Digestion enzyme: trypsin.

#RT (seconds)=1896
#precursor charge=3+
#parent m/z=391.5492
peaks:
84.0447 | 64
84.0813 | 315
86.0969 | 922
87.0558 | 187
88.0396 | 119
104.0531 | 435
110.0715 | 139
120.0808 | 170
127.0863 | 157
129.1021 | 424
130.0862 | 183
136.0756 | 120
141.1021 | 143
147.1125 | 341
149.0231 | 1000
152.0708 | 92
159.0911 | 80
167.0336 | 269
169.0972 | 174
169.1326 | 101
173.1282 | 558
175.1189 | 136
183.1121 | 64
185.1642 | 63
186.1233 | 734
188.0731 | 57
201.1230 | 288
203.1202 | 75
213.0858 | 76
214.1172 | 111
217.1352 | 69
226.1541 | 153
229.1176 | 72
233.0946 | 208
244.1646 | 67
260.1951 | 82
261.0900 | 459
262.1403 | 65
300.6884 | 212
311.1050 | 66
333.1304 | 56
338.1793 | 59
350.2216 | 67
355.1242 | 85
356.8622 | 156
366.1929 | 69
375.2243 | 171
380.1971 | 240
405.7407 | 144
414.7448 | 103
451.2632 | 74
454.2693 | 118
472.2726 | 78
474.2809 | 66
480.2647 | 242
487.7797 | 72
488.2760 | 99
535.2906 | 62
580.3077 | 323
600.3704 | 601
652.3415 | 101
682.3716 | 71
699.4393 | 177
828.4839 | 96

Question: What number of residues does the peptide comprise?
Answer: It contains 10 residues.

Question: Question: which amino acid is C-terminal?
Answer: Lysine (K)

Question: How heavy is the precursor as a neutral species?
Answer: Neutral mass: 1171.626 Da; formula: (m/z − 1.00728) × 3.

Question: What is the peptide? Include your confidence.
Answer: NVMEVPKLDK
P(correct): 99%

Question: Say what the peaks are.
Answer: E-H2O immonium at 84.0447; K-NH3 immonium at 84.0813; L/I immonium at 86.0969; a1 at 87.0558; D immonium at 88.0396; M immonium at 104.0531; y1-H2O at 129.1021; y1-NH3 at 130.0862; y1 at 147.1125; a2 at 186.1233; b2 at 214.1172; y2 at 262.1403; y5^2 at 300.6884; y6^2 at 350.2216; y3 at 375.2243; y7-H2O^2 at 405.7407; y7^2 at 414.7448; internal EVPK at 454.2693; y8^2 at 480.2647; y5 at 600.3704; y6 at 699.4393; y7 at 828.4839

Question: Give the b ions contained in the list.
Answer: b2.

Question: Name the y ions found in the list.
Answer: y1, y2, y3, y5, y6, y7 and y8.

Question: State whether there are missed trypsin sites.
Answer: Cleavage was missed after K7, for a total of 1.